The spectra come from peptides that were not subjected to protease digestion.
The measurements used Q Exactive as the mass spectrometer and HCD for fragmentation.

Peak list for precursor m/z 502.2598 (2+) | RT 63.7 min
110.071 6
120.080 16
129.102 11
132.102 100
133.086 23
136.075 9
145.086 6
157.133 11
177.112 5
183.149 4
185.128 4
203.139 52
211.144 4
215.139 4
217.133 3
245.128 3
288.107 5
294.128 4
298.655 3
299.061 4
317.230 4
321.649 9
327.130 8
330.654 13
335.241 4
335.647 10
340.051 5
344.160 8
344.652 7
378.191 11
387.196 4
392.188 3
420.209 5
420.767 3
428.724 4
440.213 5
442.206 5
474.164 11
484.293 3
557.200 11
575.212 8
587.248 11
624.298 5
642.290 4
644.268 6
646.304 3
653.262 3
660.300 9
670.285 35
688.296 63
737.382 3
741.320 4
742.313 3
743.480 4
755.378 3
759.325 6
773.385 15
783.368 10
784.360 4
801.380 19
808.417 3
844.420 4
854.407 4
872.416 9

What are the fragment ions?
y1 +L at 132.102 | y2 +A at 203.139 | b2 +LP at 211.144 | b4 +ND at 440.213 | b5 +M[Oxidation] at 587.248 | b6 +T at 688.296 | b7 +L at 801.380 | b8 +A at 872.416 | y2-H2O at 185.128 | b6-CH4SO at 624.298 | b6-H2O at 670.285 | b7-CH4SO at 737.382 | b7-H2O at 783.368 | b7-NH3 at 784.360 | b8-CH4SO at 808.417 | b8-H2O at 854.407 | a2 at 183.149 | a6 at 660.300 | a7 at 773.385 | a8 at 844.420 | internal TL at 215.139 | internal PND at 327.130 | internal PNDM[Oxidation] at 474.164 | internal PNDM[Oxidation]T at 575.212

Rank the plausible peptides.
LPNDM[Oxidation]TLAL - almost certain

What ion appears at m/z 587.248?
m/z 587.248 corresponds to b5, i.e. the first 5 residues (LPNDM), charge 1+.